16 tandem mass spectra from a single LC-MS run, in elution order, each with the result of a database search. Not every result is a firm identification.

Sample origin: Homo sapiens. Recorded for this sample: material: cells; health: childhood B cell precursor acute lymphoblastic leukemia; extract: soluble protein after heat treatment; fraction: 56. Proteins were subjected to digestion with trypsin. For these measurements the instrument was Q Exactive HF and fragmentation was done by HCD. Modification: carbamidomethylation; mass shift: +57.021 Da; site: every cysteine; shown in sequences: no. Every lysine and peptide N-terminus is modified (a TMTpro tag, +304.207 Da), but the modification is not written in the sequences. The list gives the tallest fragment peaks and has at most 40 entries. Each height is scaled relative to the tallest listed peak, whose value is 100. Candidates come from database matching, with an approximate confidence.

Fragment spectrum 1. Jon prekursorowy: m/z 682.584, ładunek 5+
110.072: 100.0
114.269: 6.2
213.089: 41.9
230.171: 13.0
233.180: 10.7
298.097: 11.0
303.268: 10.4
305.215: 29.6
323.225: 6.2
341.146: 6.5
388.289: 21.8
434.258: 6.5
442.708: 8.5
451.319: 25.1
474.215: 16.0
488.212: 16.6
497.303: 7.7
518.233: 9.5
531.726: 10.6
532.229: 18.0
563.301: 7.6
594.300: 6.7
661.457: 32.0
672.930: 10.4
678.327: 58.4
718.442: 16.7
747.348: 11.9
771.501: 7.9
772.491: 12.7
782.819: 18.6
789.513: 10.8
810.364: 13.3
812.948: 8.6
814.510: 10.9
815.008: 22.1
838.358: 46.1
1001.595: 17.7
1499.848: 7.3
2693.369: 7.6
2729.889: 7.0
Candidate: EEDCHSPTSKPPKPDQPLK picked at isotope +2, very strong
Modifications: only the fixed ones
Bonds covered: 11 of 18
Explained peaks:
imm H: 110.072
internal PD: 213.089
internal CH: 298.097
intact tag: 305.215
internal PDQ: 341.146
b1: 434.258
y1: 451.319
b5^2: 488.212
b6^2: 531.726
b6^2 13C: 532.229
b2: 563.301
y3: 661.457
b3: 678.327
internal PTSK: 718.442
y4-H2O: 771.501
y4-NH3: 772.491
y4: 789.513
a4: 810.364
y9^2: 814.510
y9^2 13C: 815.008
b4: 838.358
y6: 1001.595

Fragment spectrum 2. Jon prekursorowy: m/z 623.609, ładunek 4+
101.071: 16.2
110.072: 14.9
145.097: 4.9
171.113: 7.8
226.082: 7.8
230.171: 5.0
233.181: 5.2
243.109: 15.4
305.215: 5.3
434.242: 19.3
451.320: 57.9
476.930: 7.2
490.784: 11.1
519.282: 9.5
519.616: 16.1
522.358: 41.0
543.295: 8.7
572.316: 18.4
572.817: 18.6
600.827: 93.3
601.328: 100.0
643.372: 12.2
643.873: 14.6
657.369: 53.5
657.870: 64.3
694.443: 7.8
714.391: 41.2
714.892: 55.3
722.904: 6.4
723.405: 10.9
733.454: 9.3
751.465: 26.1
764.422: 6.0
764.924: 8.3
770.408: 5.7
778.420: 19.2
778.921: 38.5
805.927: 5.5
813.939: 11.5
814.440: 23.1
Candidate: RPHGDIYGINQALGATAK picked at isotope +1, very strong
Modifications: only the fixed ones
Bonds covered: 12 of 17
Explained peaks:
imm Q: 101.071
imm H: 110.072
internal GI: 171.113
internal NQ: 243.109
intact tag: 305.215
b5^2: 434.242
y1: 451.320
b6^2: 490.784
b11^3: 519.282
b11^3 13C: 519.616
y2: 522.358
b7^2: 572.316
b7^2 13C: 572.817
b8^2: 600.827
b8^2 13C: 601.328
b9^2: 657.369
b9^2 13C: 657.870
y4: 694.443
b10^2: 714.391
b10^2 13C: 714.892
y5-H2O: 733.454
y5: 751.465
b11^2: 778.420
b11^2 13C: 778.921
b12^2: 813.939
b12^2 13C: 814.440

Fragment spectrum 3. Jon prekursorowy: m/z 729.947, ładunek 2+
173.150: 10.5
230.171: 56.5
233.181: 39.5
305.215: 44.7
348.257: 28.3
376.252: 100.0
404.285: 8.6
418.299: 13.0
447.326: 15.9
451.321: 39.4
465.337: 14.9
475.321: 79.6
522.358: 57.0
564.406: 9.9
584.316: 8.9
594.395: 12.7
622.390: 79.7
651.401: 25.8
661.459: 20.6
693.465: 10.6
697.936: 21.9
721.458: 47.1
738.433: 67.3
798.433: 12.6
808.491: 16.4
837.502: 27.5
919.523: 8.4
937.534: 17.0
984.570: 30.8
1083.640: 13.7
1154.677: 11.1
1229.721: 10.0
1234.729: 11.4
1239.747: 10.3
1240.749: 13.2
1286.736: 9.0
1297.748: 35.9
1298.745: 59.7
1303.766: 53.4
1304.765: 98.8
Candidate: not identified

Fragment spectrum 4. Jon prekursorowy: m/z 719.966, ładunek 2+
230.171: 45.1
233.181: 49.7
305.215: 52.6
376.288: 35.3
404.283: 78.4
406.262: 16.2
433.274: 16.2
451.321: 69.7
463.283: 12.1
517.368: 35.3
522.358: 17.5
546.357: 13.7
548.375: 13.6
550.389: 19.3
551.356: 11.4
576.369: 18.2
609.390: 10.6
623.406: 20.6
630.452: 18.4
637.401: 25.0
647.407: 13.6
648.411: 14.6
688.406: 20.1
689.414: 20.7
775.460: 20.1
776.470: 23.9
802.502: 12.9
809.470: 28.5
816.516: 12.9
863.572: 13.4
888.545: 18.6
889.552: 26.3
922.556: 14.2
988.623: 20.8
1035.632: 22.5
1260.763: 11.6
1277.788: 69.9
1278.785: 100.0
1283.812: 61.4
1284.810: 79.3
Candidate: TGIAQLVK picked at isotope +1, strong
Modifications: only the fixed ones
Bonds covered: 7 of 7
Explained peaks:
intact tag: 305.215
b1: 406.262
y1: 451.321
b2: 463.283
a3: 548.375
y2: 550.389
b3: 576.369
b4: 647.407
b4 13C: 648.411
b5: 775.460
b5 13C: 776.470
b6: 888.545
b6 13C: 889.552

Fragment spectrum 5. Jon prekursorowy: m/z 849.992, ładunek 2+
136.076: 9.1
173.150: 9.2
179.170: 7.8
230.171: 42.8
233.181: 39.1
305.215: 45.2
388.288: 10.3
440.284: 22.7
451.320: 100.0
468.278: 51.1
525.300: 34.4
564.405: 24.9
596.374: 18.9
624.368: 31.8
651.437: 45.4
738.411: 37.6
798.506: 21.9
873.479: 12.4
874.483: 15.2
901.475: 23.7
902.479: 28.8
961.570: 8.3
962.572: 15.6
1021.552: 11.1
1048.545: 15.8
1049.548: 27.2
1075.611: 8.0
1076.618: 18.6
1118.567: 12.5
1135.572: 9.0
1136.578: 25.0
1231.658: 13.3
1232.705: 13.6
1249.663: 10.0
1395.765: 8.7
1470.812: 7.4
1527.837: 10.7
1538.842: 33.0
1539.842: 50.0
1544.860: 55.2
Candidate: YGVNYFSIK, very strong
Modifications: only the fixed ones
Bonds covered: 8 of 8
Explained peaks:
imm Y: 136.076
intact tag: 305.215
a1: 440.284
y1: 451.320
b1: 468.278
b2: 525.300
y2: 564.405
a3: 596.374
b3: 624.368
y3: 651.437
b4: 738.411
y4: 798.506
a5: 873.479
b5: 901.475
y5: 961.570
b6: 1048.545
y6: 1075.611
b7: 1135.572

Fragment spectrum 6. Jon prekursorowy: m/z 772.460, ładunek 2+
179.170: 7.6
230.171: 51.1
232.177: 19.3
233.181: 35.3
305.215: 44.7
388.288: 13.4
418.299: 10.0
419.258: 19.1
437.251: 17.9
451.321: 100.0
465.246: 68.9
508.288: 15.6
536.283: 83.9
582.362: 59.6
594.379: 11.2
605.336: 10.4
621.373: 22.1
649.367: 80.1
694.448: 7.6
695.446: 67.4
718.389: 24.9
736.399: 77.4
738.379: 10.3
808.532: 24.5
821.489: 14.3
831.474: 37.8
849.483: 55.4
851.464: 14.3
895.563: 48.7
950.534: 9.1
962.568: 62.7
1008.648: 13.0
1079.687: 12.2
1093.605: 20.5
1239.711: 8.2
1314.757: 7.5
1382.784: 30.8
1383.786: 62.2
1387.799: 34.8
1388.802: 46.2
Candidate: CAISILMK, strong
Modifications: only the fixed ones
Bonds covered: 7 of 7
Explained peaks:
intact tag: 305.215
a1: 437.251
y1: 451.321
b1: 465.246
a2: 508.288
b2: 536.283
y2: 582.362
a3: 621.373
b3: 649.367
y3: 695.446
b4-H2O: 718.389
b4: 736.399
y4: 808.532
a5: 821.489
b5-H2O: 831.474
b5: 849.483
y5: 895.563
b6: 962.568
y6: 1008.648
y7: 1079.687
b7: 1093.605

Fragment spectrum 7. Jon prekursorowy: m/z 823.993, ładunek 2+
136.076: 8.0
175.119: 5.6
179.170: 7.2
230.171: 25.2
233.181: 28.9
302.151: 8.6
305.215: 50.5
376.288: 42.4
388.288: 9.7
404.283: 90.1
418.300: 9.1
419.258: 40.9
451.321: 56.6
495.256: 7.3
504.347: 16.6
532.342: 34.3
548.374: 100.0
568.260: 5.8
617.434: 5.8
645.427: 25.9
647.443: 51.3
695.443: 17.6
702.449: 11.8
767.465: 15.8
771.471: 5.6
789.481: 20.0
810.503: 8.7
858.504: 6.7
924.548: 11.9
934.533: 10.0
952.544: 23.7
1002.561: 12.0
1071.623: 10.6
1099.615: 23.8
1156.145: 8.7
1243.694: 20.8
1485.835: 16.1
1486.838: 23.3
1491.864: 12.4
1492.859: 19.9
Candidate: NLLGSYFPK, very strong
Modifications: only the fixed ones
Bonds covered: 8 of 8
Explained peaks:
imm Y: 136.076
intact tag: 305.215
b1: 419.258
y1: 451.321
a2: 504.347
b2: 532.342
y2: 548.374
a3: 617.434
b3: 645.427
y3: 695.443
b4: 702.449
b5-H2O: 771.471
b5: 789.481
y4: 858.504
a6: 924.548
b6-H2O: 934.533
b6: 952.544
y6: 1002.561
a7: 1071.623
b7: 1099.615

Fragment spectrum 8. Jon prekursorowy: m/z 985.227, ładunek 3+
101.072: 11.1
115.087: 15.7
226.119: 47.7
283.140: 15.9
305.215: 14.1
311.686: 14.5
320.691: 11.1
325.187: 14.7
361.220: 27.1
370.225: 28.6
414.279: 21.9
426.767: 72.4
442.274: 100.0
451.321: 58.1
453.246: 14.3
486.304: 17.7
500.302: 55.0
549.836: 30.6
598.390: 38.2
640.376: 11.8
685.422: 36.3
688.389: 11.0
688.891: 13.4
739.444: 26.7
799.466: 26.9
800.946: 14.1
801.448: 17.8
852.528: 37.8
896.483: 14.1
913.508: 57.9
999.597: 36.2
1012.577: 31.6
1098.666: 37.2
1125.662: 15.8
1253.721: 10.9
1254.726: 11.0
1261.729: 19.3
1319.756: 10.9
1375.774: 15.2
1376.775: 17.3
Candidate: HPTVLFVYGGPQVQLVNNSFK picked at isotope +1, very strong
Modifications: only the fixed ones
Bonds covered: 17 of 20
Explained peaks:
imm Q: 101.072
internal PQ: 226.119
internal GPQ: 283.140
intact tag: 305.215
b3-H2O^2: 311.686
b3^2: 320.691
internal PQV: 325.187
b4-H2O^2: 361.220
b4^2: 370.225
a1: 414.279
b5^2: 426.767
b1: 442.274
y1: 451.321
internal PQVQ: 453.246
b6^2: 500.302
b7^2: 549.836
y2: 598.390
b3: 640.376
y3: 685.422
b10^2: 688.389
b10^2 13C: 688.891
b4: 739.444
y4: 799.466
b12^2: 800.946
b12^2 13C: 801.448
b5: 852.528
y5-NH3: 896.483
y5: 913.508
b6: 999.597
y6: 1012.577
b7: 1098.666
y7: 1125.662
y8: 1253.721
y8 13C: 1254.726
b8: 1261.729
b10: 1375.774
b10 13C: 1376.775

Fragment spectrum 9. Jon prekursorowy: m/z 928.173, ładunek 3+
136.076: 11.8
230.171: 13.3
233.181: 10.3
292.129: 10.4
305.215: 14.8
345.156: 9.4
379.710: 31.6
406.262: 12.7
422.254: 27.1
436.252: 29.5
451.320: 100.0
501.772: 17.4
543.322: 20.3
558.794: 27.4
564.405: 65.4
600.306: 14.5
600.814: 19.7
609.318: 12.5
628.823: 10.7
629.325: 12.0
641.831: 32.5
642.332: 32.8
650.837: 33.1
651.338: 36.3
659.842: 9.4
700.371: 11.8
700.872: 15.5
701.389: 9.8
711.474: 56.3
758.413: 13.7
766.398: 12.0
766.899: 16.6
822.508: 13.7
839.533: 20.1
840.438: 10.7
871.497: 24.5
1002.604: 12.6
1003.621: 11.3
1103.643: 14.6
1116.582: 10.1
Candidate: THGTGIMNTTVNFTYQFLK picked at isotope +1, very strong
Modifications: only the fixed ones
Bonds covered: 16 of 18
Explained peaks:
imm Y: 136.076
internal YQ: 292.129
intact tag: 305.215
b5^2: 379.710
b1: 406.262
b6^2: 436.252
y1: 451.320
b7^2: 501.772
b2: 543.322
b8^2: 558.794
y2: 564.405
b9^2: 609.318
b10-H2O^2: 650.837
b10-H2O^2 13C: 651.338
b10^2: 659.842
b11-H2O^2: 700.371
b11-H2O^2 13C: 700.872
b4: 701.389
y3: 711.474
b5: 758.413
b12^2: 766.398
b12^2 13C: 766.899
y4-NH3: 822.508
y4: 839.533
b6: 871.497
y5: 1002.604
y6: 1103.643
b8: 1116.582

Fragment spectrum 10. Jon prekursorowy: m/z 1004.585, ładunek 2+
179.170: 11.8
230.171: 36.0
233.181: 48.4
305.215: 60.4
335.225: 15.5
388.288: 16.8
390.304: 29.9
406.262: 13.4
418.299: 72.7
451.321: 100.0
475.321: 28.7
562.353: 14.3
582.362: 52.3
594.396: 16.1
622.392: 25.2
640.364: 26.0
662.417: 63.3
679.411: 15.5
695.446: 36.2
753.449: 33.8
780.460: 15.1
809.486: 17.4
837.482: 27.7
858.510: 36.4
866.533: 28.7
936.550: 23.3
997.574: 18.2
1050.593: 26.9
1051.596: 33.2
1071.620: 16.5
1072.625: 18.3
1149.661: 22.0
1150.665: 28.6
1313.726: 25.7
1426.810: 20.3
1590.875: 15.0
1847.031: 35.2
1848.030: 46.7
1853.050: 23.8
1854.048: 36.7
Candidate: LGFGTGVNVYLMK picked at isotope +1, very strong
Modifications: only the fixed ones
Bonds covered: 12 of 12
Explained peaks:
intact tag: 305.215
a1: 390.304
b1: 418.299
y1: 451.321
b2: 475.321
y2: 582.362
a3: 594.396
b3: 622.392
b4: 679.411
y3: 695.446
b5: 780.460
a6: 809.486
b6: 837.482
y4: 858.510
b7: 936.550
b8: 1050.593
b8 13C: 1051.596
y6: 1071.620
y6 13C: 1072.625
b9: 1149.661
b9 13C: 1150.665

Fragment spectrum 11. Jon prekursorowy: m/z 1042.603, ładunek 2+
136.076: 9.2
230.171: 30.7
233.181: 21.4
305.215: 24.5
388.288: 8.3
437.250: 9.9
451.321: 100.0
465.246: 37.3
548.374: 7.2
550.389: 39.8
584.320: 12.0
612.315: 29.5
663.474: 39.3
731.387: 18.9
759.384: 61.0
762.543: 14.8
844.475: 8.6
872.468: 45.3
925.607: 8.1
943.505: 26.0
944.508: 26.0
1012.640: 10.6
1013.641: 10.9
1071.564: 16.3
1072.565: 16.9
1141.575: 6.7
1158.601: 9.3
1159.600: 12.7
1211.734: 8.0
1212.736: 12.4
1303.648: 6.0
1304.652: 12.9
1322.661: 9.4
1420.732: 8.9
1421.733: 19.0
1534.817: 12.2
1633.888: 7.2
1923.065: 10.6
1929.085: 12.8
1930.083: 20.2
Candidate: CFFIAQSYVLVK picked at isotope +1, very strong
Modifications: only the fixed ones
Bonds covered: 11 of 11
Explained peaks:
imm Y: 136.076
intact tag: 305.215
a1: 437.250
y1: 451.321
b1: 465.246
y2: 550.389
a2: 584.320
b2: 612.315
y3: 663.474
a3: 731.387
b3: 759.384
y4: 762.543
a4: 844.475
b4: 872.468
y5: 925.607
b5: 943.505
b5 13C: 944.508
y6: 1012.640
y6 13C: 1013.641
b6: 1071.564
b6 13C: 1072.565
b7-NH3: 1141.575
b7: 1158.601
b7 13C: 1159.600
y8: 1211.734
y8 13C: 1212.736
b8-H2O: 1303.648
b8-H2O 13C: 1304.652
b9: 1420.732
b9 13C: 1421.733

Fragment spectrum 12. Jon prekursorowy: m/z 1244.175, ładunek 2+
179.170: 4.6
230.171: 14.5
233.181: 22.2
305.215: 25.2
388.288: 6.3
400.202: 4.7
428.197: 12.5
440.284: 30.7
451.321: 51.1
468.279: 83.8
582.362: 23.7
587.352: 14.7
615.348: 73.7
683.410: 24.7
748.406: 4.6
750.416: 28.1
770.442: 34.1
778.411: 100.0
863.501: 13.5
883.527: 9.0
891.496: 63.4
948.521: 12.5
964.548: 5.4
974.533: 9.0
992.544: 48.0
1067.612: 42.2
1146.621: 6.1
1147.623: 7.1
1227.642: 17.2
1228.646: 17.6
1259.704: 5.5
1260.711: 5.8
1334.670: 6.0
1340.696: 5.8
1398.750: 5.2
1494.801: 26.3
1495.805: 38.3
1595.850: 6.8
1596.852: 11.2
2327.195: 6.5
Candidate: YFYITPGICPSLSTMK picked at isotope +1, very strong
Modifications: only the fixed ones
Bonds covered: 13 of 15
Explained peaks:
intact tag: 305.215
internal PGIC: 428.197
a1: 440.284
y1: 451.321
b1: 468.279
y2: 582.362
a2: 587.352
b2: 615.348
y3: 683.410
a3: 750.416
y4: 770.442
b3: 778.411
a4: 863.501
y5: 883.527
b4: 891.496
a5: 964.548
b5-H2O: 974.533
b5: 992.544
y7: 1067.612
b7: 1146.621
b7 13C: 1147.623
y8: 1227.642
y8 13C: 1228.646
b8: 1259.704
b8 13C: 1260.711
y11: 1494.801
y11 13C: 1495.805
y12: 1595.850
y12 13C: 1596.852

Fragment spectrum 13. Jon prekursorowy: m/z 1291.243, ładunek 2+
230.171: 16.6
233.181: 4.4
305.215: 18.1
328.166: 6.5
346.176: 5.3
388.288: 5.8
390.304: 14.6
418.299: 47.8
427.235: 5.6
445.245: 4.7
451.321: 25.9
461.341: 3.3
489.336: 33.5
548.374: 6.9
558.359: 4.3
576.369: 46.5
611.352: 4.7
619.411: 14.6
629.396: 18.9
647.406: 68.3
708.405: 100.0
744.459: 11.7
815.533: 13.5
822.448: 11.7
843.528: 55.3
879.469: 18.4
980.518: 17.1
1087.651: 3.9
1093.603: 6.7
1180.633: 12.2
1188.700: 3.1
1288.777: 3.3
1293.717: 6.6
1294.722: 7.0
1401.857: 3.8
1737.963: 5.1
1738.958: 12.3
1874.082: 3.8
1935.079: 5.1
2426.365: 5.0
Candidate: LASAPVPFTVLSLTGNPCK picked at isotope +1, very strong
Modifications: only the fixed ones
Bonds covered: 17 of 18
Explained peaks:
intact tag: 305.215
internal PFT-H2O: 328.166
internal PFT: 346.176
a1: 390.304
b1: 418.299
internal VPFT: 445.245
y1: 451.321
a2: 461.341
b2: 489.336
a3: 548.374
b3-H2O: 558.359
b3: 576.369
y2: 611.352
a4: 619.411
b4-H2O: 629.396
b4: 647.406
y3: 708.405
b5: 744.459
a6: 815.533
y4: 822.448
b6: 843.528
y5: 879.469
y6: 980.518
b8: 1087.651
y7: 1093.603
y8: 1180.633
b9: 1188.700
y9: 1293.717
y9 13C: 1294.722
y13: 1737.963
y13 13C: 1738.958

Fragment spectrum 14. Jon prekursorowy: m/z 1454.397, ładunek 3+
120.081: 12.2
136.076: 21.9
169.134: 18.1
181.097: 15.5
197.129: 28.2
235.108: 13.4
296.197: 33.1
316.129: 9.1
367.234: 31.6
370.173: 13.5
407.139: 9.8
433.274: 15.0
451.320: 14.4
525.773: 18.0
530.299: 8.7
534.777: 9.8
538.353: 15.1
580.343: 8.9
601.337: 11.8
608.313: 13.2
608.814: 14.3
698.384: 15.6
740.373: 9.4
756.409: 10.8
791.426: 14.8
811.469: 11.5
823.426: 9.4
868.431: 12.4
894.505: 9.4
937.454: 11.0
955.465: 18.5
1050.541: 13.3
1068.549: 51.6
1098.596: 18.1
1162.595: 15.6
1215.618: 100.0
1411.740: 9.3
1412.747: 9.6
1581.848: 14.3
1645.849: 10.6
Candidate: QFCQSLFPVVAYAYCTIPTYPSGQIGFM[Oxidation]LCSK picked at isotope +3, weak; or QFCQSLFPVVAYAYCTIPTYPSGQ[Deamidated]IGFM[Oxidation]LCSK picked at isotope +2, weak
The extra dalton could be deamidation or an isotope peak.
Explained peaks for the leading candidate:
imm F: 120.081
imm Y: 136.076
internal PV-CO: 169.134
internal PV: 197.129
internal AY: 235.108
internal PVV: 296.197
internal PVVA: 367.234
internal PSGQ: 370.173
b1: 433.274
y1: 451.320
internal PVVAY: 530.299
y2: 538.353
b2: 580.343
internal PVVAYA: 601.337
y3: 698.384
b3: 740.373
y4: 811.469
b4: 868.431
y5-CH4SO: 894.505
b5-H2O: 937.454
b5: 955.465
b6-H2O: 1050.541
b6: 1068.549
y7-CH4SO: 1098.596
y7: 1162.595
b7: 1215.618
b9: 1411.740
b9 13C: 1412.747
b11: 1581.848

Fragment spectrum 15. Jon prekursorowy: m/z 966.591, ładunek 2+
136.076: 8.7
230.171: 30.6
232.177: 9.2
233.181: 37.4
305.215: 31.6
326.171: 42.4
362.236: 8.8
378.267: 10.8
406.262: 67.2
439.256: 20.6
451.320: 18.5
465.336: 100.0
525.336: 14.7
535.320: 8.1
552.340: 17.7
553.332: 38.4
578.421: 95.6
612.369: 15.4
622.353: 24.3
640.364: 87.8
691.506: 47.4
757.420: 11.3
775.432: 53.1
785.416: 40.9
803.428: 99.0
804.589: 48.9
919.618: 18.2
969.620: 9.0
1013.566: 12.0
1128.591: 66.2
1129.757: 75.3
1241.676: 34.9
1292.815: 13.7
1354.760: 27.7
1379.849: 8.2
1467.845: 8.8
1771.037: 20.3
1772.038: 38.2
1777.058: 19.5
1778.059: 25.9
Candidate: no confident match

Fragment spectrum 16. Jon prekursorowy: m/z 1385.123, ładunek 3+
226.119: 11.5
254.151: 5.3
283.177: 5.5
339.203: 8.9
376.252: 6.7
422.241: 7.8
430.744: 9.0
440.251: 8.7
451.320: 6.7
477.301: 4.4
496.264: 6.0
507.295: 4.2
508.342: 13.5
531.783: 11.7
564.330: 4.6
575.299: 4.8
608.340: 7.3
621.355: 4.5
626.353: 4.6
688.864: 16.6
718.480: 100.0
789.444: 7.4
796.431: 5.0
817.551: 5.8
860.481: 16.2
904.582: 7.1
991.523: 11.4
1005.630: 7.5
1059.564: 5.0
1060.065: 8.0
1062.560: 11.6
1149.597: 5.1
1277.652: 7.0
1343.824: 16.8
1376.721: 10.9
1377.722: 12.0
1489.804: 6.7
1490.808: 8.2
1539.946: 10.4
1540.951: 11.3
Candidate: ATSGPAAMASQVLTQSAQLALGPGVPVPQLTSVPLGK picked at isotope +2, very strong
Modifications: only the fixed ones
Bonds covered: 20 of 36
Explained peaks:
internal PQ: 226.119
internal PGV: 254.151
internal PQL: 339.203
b1: 376.252
internal PVPQ: 422.241
internal PQLT: 440.251
y1: 451.320
b2: 477.301
y2: 508.342
b3: 564.330
b4: 621.355
internal PQLTSV: 626.353
y4: 718.480
b6: 789.444
y5: 817.551
b7: 860.481
y6: 904.582
b8: 991.523
y7: 1005.630
b9: 1062.560
b10: 1149.597
b11: 1277.652
y10: 1343.824
b12: 1376.721
b12 13C: 1377.722
b13: 1489.804
b13 13C: 1490.808
y12: 1539.946
y12 13C: 1540.951